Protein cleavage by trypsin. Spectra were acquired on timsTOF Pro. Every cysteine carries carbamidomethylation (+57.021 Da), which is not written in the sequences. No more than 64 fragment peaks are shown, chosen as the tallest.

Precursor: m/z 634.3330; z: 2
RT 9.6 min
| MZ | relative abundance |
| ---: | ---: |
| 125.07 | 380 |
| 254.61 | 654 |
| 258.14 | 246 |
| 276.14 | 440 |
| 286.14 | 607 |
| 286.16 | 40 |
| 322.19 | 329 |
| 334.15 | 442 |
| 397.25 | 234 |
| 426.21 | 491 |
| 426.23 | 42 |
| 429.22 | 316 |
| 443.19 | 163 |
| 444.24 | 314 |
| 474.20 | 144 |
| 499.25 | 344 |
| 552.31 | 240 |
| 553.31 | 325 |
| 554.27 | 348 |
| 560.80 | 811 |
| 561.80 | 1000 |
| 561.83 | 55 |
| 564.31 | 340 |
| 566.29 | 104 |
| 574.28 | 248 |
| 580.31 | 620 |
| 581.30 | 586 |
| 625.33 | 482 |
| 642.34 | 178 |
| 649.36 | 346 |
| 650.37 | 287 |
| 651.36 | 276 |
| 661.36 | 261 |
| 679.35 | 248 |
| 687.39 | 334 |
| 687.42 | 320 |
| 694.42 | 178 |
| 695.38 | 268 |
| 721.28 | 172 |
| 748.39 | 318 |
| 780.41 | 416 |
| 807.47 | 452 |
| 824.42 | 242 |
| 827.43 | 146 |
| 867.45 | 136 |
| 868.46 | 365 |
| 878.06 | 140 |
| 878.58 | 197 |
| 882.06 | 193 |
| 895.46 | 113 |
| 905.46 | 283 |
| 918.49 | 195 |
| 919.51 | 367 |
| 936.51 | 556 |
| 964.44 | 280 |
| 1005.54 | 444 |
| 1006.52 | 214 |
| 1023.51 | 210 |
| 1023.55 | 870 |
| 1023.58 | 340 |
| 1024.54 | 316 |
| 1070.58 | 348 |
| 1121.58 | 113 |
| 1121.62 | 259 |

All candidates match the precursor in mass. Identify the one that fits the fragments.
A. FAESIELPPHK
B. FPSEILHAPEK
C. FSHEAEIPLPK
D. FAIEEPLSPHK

FPSEILHAPEK, labeled B. The number of matched b and y ions is 2 for A, 10 for B, 2 for C and 2 for D.

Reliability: confident
Labelled peaks: 1023.55: y9; 560.80: y10 2+; 581.30: y5; 936.51: y8; 625.33: prec-H2O 2+; 807.47: y7; 1005.54: y9-H2O; 322.19: int LHA; 444.24: y4; 574.28: b5; 258.14: y2-H2O; 824.42: b7; 1006.52: y9-NH3; 918.49: y8-H2O; 443.19: b4-H2O; 895.46: b8; 1121.58: b10; 426.23: y4-H2O